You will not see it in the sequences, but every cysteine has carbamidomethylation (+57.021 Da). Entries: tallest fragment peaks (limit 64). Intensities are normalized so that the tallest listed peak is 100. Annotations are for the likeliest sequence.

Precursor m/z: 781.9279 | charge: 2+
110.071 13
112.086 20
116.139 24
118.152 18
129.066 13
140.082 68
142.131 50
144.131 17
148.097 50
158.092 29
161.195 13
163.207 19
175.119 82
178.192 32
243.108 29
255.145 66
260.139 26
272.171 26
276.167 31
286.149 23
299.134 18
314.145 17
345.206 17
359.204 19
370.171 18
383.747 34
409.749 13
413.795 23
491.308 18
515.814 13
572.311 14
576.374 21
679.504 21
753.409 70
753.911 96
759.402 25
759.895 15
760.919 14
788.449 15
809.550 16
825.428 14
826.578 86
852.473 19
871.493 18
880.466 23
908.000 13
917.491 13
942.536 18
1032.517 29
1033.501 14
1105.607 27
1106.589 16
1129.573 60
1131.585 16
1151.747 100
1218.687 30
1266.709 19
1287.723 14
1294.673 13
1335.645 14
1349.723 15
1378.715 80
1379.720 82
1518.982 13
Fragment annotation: 175.119 (y1) | 272.171 (y2) | 572.311 (y5) | 871.493 (y8) | 942.536 (y9) | 1105.607 (y10) | 1218.687 (y11) | 1378.715 (y12) | 158.092 (y1-NH3) | 255.145 (y2-NH3) | 112.086 (imm(R-NH3)) | 1379.720 (y12 13C)
First choice: [+28.0313]-RCLYASVLTAQPR 0.90
Modifications: dimethylation on the N-terminus
Elemental formula: C68H115N21O19S
Precursor error: +0.9 ppm
Bond coverage: 8 of 12
Order not fixed by the main ion series: S6-L8, T9-Q11

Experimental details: Sample origin: Mus musculus. The protein sample was treated with trypsin for digestion. The measurements used LTQ Orbitrap as the mass spectrometer and HCD for fragmentation.